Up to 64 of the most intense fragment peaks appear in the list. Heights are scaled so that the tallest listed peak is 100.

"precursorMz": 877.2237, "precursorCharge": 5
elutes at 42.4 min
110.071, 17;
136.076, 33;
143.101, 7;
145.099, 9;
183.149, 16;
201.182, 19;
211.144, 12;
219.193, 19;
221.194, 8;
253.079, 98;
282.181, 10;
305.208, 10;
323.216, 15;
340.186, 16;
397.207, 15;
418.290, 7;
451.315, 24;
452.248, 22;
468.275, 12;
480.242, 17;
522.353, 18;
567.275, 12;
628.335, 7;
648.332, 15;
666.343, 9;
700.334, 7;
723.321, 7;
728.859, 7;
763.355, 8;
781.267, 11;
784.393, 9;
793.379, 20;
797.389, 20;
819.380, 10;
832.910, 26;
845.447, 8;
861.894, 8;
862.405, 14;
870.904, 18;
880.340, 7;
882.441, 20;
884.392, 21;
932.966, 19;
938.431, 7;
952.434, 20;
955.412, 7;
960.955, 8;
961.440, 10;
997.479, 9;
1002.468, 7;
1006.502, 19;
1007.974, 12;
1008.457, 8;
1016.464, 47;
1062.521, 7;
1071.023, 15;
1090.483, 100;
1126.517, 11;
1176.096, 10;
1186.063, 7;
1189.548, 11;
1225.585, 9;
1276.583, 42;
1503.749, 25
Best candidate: (itraq8)-YGEDDIEVYHTNYQPLEFTVAHRPENDC(cam)YAK(itraq8)
Reliability: 99%
Modified residues: an iTRAQ 8-plex tag on the N-terminus, carbamidomethylation on C28 and an iTRAQ 8-plex tag on K31 | Calculated monoisotopic mass: 4381.0847 Da | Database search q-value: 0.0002 | Source protein: thioredoxin-disulfide reductase (NADPH) (C7M84_005499, A0A3R7N326) | Protein positions: 491-521 | Protein's organism: Penaeus vannamei | Neutral mass: 4381.082 Da
Annotation: y1 451.32, y2 522.35, y4 845.45, y9++ 728.86, y10++ 797.39, y11++ 832.91, y12++ 882.44, y13++ 932.97, y14++ 1006.50, y15++ 1071.02, y17++ 1176.10, y17+++ 784.39, b1 468.28, b5 884.39, b6 997.48, b7 1126.52, b8 1225.59, b10++ 763.36, b12++ 870.90, b13++ 952.43, b14++ 1016.46, b17++ 1186.06, b12-H2O++ 861.89, internal-PL-CO 183.15, internal-PL 211.14, internal-PLE 340.19, Imm-H 110.07, Imm-Y 136.08

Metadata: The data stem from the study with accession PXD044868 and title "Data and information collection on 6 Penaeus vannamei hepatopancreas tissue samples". Material from Penaeus vannamei was analysed. Sample details: material: hepatopancreas; treatment: white spot syndrome virus infection; time: 12 h post infection. Digestion protease: trypsin. The instrument in this experiment was Q Exactive HF.